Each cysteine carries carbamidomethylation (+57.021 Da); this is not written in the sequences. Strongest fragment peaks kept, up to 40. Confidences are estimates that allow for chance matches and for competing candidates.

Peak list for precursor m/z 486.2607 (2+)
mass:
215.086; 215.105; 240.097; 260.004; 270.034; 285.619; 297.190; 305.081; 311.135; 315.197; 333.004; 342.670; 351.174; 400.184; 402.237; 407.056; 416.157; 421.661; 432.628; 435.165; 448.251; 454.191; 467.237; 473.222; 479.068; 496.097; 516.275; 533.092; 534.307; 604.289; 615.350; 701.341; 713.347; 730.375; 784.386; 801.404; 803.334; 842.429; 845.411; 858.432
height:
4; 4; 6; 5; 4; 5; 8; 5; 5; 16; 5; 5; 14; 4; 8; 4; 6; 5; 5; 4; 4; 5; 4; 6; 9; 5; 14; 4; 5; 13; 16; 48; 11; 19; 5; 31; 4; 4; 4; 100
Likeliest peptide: IGADVNSPAK (prob. 0.99)
PTMs: none
Formula: C41H70N12O15
Calculated mass: 970.5084 Da
Precursor error: -1.6 ppm
Backbone bonds with an ion: 7 of 9
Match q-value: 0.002
Protein: NADH-ubiquinone oxidoreductase subunit (CCNA_03718, A0A0H3CCA7)
Protein positions: 118-127
Taxon: Caulobacter vibrioides
Neutral mass: 970.507 Da
Specificity: one end was not made by the enzyme
Peak assignments:
| m/z | ion |
|---|---|
| 858.43 | y9 |
| 801.40 | y8 |
| 730.38 | y7 |
| 615.35 | y6 |
| 315.20 | y3 |
| 516.28 | y5 |
| 713.35 | y7-NH3 |
| 402.24 | y4 |
| 297.19 | y3-H2O |
| 784.39 | y8-NH3 |
| 400.18 | ADVN internal |
| 215.11 | DV internal |

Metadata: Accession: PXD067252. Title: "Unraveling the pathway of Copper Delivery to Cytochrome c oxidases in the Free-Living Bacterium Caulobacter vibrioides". This sample is of Caulobacter vibrioides NA1000 origin. The sample: strain: NA1000; material: whole cells. Proteins were subjected to digestion with trypsin. Acquisition was done on timsTOF Pro.